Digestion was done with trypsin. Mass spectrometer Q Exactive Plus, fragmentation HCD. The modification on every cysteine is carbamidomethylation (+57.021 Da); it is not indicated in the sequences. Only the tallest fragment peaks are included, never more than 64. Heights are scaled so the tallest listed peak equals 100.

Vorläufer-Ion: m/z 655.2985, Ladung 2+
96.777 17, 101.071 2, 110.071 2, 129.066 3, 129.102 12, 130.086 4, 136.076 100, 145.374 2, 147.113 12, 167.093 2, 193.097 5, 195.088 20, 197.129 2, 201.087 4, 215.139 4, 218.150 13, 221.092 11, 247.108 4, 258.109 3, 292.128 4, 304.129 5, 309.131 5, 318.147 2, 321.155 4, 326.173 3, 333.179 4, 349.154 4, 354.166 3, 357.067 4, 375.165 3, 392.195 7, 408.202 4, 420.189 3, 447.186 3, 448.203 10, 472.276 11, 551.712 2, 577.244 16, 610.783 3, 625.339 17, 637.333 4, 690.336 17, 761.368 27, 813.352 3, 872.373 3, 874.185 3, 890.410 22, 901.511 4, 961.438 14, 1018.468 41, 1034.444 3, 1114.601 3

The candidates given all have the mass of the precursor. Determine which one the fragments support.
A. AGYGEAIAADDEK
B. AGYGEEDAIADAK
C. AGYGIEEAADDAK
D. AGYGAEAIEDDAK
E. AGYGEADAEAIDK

The answer is D.

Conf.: almost certain, 99%
Annotation:
- 136.08: imm Y
- 1018.47: y10
- 761.37: y7
- 890.41: y8
- 690.34: y6
- 577.24: y5
- 961.44: y9
- 218.15: y2
- 129.10: y1-H2O
- 147.11: y1
- 221.09: internal GY
- 448.20: y4
- 392.20: a5
- 193.10: internal GY-CO
- 201.09: internal AE
- 321.16: a4
- 349.15: b4
- 130.09: y1-NH3
- 292.13: b3
- 333.18: y3
- 610.78: y12-H2O 2+
- 420.19: b5
- 258.11: internal GAE
- 129.07: b2
- 101.07: a2